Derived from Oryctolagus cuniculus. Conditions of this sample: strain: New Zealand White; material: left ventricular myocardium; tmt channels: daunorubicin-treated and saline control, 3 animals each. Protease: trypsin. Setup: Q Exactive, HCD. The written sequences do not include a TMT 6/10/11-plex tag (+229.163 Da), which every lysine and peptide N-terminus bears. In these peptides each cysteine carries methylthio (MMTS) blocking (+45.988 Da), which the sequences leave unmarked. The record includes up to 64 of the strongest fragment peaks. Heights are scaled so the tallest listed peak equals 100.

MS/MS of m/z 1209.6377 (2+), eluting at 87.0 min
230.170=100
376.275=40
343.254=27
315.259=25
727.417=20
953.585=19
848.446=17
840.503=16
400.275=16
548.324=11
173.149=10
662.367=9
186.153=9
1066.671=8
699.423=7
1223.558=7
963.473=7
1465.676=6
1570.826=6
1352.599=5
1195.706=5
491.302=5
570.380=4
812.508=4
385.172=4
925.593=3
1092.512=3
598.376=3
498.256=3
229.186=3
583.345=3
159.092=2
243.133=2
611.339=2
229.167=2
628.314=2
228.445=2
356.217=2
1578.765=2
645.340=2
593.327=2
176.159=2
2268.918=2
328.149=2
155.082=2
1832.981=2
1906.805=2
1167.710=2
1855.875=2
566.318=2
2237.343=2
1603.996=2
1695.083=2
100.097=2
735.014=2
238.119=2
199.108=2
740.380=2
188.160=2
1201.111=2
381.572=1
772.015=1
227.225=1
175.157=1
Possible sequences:
* IGPTELLIEMEDWNGDK	0.99
Elemental formula: C102[13C]8H174N22[15N]2O34S
Calculated monoisotopic mass: 2417.2554 Da
Error: +2.2 ppm
Matched intensity: 86%
Bond coverage: 15 of 16
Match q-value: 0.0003
Protein match: Fibrinogen beta chain (FGB, G1T0W8)
Organism: Oryctolagus cuniculus
Observed mass: 2417.261 Da
Order not shown by the fragments: P3-T4
Assigned peaks: 376.28 is y_1 | 491.30 is y_2 | 548.32 is y_3 | 662.37 is y_4 | 848.45 is y_5 | 963.47 is y_6 | 1092.51 is y_7 | 1223.56 is y_8 | 1352.60 is y_9 | 1465.68 is y_10 | 1578.77 is y_11 | 343.25 is b_1 | 400.28 is b_2 | 598.38 is b_4 | 727.42 is b_5 | 840.50 is b_6 | 953.59 is b_7 | 1066.67 is b_8 | 1195.71 is b_9 | 1570.83 is b_12 | 645.34 is y_4-NH3 | 315.26 is a_1 | 570.38 is a_4 | 699.42 is a_5 | 812.51 is a_6 | 925.59 is a_7 | 1167.71 is a_9 | 1201.11 is precursor-NH3++ | 155.08 is internal GP | 199.11 is internal PT | 243.13 is internal EL | 328.15 is internal PTE | 356.22 is internal ELL | 385.17 is internal GPTE | 159.09 is W immonium | 230.17 is whole tag